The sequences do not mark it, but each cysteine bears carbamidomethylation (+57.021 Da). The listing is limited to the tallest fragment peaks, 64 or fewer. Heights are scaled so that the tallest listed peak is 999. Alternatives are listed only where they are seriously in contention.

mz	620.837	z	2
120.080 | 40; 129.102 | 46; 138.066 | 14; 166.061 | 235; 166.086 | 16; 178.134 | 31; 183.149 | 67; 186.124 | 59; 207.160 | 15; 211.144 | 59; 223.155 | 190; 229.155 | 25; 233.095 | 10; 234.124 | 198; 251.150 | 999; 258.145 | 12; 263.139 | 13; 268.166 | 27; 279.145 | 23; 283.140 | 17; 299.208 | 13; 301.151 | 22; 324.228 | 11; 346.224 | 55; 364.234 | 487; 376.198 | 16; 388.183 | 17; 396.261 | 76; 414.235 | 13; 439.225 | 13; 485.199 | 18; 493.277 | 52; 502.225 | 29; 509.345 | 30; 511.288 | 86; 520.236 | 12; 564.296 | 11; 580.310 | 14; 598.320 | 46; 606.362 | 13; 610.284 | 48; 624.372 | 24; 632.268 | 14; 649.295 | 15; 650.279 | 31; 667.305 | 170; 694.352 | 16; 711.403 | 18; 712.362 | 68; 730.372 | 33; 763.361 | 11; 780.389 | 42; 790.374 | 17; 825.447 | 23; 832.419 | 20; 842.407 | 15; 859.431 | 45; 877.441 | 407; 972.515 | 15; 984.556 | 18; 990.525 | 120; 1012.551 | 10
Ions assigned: imm. F = 120.080 | y1 = 166.086 | internal LP-CO = 183.149 | internal GK = 186.124 | internal LP = 211.144 | a2 = 223.155 | b2 = 251.150 | internal PIG = 268.166 | internal IGK = 299.208 | internal GKD = 301.151 | internal LPI = 324.228 | b3-H2O = 346.224 | b3 = 364.234 | internal GKDS = 388.183 | internal PIGK = 396.261 | internal IGKD = 414.235 | y8++ = 439.225 | internal PIGKD = 511.288 | y10++ = 564.296 | internal PIGKDS = 598.320 | y5 = 610.284 | y6-H2O = 649.295 | y6-NH3 = 650.279 | y6 = 667.305 | y7-NH3 = 763.361 | y7 = 780.389 | y8-H2O = 859.431 | y8 = 877.441 | y9-H2O = 972.515 | y9 = 990.525
Rank 1: IHLPIGKDSNF
Conf.: firm
Elemental formula: C57H89N15O16
Matched intensity: 74%
Bonds covered: 7 of 10
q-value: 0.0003
Organism: Caenorhabditis elegans
Observed mass: 1239.659 Da
Order not shown by the fragments: K7-N10

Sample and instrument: Source species: Caenorhabditis elegans. Experimental condition: strain: syp-4::ha(ie29); gfp::cosa-1(meIs8); genotype: HA-tagged SYP-4, GFP-tagged COSA-1; material: meiotic nuclei from germline; time: young adult (48 hours after L1); medium: peptone-enriched nematode growth medium with E. coli OP50; treatment: bait: anti-HA antibody (SYP-4::HA); extract: anti-HA immunoprecipitation, in-gel digestion. The digesting enzyme was chymotrypsin.